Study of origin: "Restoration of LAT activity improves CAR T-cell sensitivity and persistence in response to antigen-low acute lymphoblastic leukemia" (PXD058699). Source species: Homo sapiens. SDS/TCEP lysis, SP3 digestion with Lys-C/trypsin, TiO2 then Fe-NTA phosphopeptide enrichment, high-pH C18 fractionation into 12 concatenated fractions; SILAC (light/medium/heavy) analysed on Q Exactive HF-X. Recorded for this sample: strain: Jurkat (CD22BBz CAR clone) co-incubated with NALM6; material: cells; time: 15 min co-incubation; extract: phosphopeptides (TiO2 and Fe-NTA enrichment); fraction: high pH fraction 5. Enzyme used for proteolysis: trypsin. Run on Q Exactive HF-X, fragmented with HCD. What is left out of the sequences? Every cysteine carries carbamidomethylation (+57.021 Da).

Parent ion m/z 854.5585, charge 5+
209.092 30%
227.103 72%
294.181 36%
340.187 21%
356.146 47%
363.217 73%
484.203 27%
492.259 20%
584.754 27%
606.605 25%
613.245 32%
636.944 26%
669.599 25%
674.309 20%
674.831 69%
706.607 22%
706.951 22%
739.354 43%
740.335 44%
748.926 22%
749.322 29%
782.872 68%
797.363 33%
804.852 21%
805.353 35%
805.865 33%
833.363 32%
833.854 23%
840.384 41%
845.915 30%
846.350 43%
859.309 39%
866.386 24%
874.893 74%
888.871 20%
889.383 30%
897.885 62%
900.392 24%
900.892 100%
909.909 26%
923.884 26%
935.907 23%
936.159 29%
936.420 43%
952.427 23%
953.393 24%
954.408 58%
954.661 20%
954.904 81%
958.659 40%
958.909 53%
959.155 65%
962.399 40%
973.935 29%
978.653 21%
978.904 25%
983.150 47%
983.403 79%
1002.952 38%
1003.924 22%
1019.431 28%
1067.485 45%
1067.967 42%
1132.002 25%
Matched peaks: 363.22 = y3+, 492.26 = y4+, 674.83 = y12++, 739.35 = y13++, 782.87 = y14++, 840.38 = y15++, 923.88 = y16++, 669.60 = y17+++, 227.10 = b2+, 340.19 = b3+, 952.43 = b8+, 1002.95 = b17++, 1132.00 = b19++, 874.89 = y16-H3PO4++, 954.90 = y17-H3PO4++, 1019.43 = y18-H3PO4++, 209.09 = b2-H2O+, 356.15 = int(PEE), 484.20 = int(PEEQ), 613.25 = int(PEEQE)
Suggested sequence: EPIPEEQEMDFR[+6.0201]PVDEGEECS[+79.9663]DSEGSHNEEAK[+4.0251]EPDK[+4.0251] [strong, 85%]
PTMs: a heavy SILAC label on R12, phosphorylation on S21, a SILAC label on K32 and a SILAC label on K36
Monoisotopic mass: 4267.7542 Da
Intensity explained: 36%
From protein: GRB10-interacting GYF protein 2 (GIGYF2, Q6Y7W6)
Order not shown by the fragments: E1-P2, P4-E8, M9-G17, G25-K32, P34-K36